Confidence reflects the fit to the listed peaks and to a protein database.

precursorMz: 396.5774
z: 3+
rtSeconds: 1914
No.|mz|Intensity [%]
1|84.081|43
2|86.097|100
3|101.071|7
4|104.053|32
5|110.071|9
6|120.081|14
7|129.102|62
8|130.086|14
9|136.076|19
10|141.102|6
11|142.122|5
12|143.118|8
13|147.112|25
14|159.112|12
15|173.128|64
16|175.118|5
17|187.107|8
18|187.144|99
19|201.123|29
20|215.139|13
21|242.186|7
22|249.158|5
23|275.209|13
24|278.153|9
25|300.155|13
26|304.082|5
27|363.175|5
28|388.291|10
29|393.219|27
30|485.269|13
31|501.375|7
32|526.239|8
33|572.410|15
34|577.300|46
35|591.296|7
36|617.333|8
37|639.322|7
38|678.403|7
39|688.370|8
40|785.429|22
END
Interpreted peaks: 147.112 -> y1, 275.209 -> y2, 388.291 -> y3, 501.375 -> y4, 572.410 -> y5, 485.269 -> b5, 129.102 -> y1-H2O, 130.086 -> y1-NH3, 141.102 -> b3-H2O++, 84.081 -> imm(K-NH3), 86.097 -> imm(L/I), 104.053 -> imm(M)
Proposed peptide: KVADAMALIKK
P(correct): 99%
Modifications: none
Error: -0.3 ppm
Explained intensity: 42%
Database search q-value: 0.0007
Precursor neutral mass: 1186.710 Da

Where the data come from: Material from Maribacter sp. MAR_2009_72 was analysed. Conditions of this sample: strain: MAR_2009_72 (DSM 29384); material: cells; medium: HaHa_100V with 0.3 g/L casamino acids; treatment: galactose; dose: 2 g/L; time: harvest at OD600 0.25. Proteolysis: trypsin. The fragmentation method was HCD, and the measurements were made on Q Exactive HF.